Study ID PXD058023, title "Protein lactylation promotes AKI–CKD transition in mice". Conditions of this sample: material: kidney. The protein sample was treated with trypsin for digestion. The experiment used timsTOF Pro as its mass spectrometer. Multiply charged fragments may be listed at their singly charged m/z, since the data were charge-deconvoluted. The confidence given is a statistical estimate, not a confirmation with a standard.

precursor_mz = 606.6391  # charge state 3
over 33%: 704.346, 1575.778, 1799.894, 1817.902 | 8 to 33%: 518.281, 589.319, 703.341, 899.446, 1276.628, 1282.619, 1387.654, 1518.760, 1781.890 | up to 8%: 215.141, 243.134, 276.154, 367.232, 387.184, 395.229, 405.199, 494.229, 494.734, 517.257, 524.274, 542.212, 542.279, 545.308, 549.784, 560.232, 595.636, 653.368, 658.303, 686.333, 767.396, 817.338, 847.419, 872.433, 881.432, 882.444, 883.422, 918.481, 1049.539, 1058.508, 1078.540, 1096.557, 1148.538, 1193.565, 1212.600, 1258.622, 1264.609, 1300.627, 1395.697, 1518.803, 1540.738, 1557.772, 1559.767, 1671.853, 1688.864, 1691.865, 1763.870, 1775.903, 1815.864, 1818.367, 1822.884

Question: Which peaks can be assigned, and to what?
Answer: a(2) 215.14, b(2) 243.13, y(2) 276.15, y(3)-H2O 387.18, b(4)-H2O 395.23, y(3) 405.20, y(8)^2+ 517.26, y(4) 518.28, b(5)-H2O 524.27, b(5) 542.28, y(5) 589.32, y(6)-H2O 686.33, y(11)^2+ 703.34, y(6) 704.35, b(7)-H2O 767.40, y(7) 918.48, b(9)-H2O 1096.56, y(9) 1148.54, y(10)-H2O 1258.62, y(10) 1276.63, b(11)-H2O 1282.62, b(11) 1300.63, y(11)-H2O 1387.65, b(12)-H2O 1395.70, y(12) 1518.76, y(13)-H2O 1557.77, y(13) 1575.78, y(14)-NH3 1671.85, y(14) 1688.86, precursor 1817.90

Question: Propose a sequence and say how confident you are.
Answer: ELGLEKDDK[+86.0368]DAIEEK, very likely

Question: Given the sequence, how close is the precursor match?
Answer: Since the calculated m/z is 606.6387, the error works out to +0.7 ppm.

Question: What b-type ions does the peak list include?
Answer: b2, b5 and b11.

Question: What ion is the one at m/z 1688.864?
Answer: Peak at m/z 1688.864, assigned y(14): the last 14 residues (LGLEKDDKDAIEEK), charge 1+.